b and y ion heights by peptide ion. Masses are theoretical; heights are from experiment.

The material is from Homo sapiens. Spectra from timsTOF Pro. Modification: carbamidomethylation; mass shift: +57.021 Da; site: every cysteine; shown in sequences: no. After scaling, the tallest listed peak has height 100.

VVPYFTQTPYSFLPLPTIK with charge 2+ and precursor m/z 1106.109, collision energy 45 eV
458.297; 61 = y4 | 571.381; 18 = y5 | 606.329; 88 = b5 | 668.434; 60 = y6 | 707.376; 99 = b6 | 781.518; 43 = y7 |
835.435; 78 = b7 | 928.587; 70 = y8 | 936.483; 100 = b8 | 1275.735; 81 = y11 | 1376.782; 34 = y12 | 1504.841; 66 = y13

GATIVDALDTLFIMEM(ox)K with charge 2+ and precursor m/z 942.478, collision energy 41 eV
294.148; 63 = y2 | 343.198; 49 = b4 | 554.231; 42 = y4 | 628.330; 34 = b7 | 667.315; 40 = y5 | 741.414; 7 = b8 |
814.384; 47 = y6 | 856.441; 100 = b9 | 927.468; 42 = y7 | 957.489; 18 = b10 | 1070.573; 32 = b11 | 1143.542; 24 = y9 |
1256.626; 25 = y10

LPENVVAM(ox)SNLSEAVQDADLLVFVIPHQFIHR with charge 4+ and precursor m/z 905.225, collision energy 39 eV
467.754; 66 = y7^2 | 524.296; 100 = y8^2 | 553.298; 40 = b5 | 652.366; 85 = b6 | 723.404; 48 = b7 | 867.496; 64 = y14^2 |
903.015; 82 = y15^2 | 934.501; 34 = y7 | 1024.557; 47 = y17^2 | 1071.514; 7 = b10 | 1109.610; 51 = y19^2 | 1217.647; 54 = y21^2 |
1570.778; 35 = b15

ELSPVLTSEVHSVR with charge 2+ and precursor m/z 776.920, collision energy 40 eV
361.219; 26 = y3 | 597.347; 18 = y5 | 639.371; 60 = b6 | 726.389; 46 = y6 | 813.421; 100 = y7 | 914.469; 28 = y8 |
1027.553; 32 = y9 | 1126.621; 19 = y10 | 1223.674; 47 = y11 | 1310.706; 35 = y12

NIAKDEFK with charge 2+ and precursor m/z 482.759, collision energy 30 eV
294.181; 38 = y2 | 423.224; 40 = y3 | 538.251; 34 = y4 | 666.346; 38 = y5 | 737.383; 100 = y6 | 850.467; 14 = y7

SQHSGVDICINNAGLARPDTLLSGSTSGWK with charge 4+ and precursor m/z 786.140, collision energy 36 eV
477.246; 100 = y4 | 497.210; 38 = b5 | 596.279; 46 = b6 | 711.306; 51 = b7 | 722.347; 5 = y7 | 788.410; 45 = y15^2 |
809.379; 42 = y8 | 824.390; 24 = b8 | 844.952; 58 = y16^2 | 873.463; 67 = y17^2 | 897.439; 52 = b17^2 | 908.981; 27 = y18^2 |
922.463; 37 = y9 | 984.420; 45 = b9 | 1023.024; 48 = y20^2 | 1054.003; 93 = b20^2 | 1079.566; 6 = y21^2 | 1167.087; 51 = b22^2 |
1211.547; 26 = b11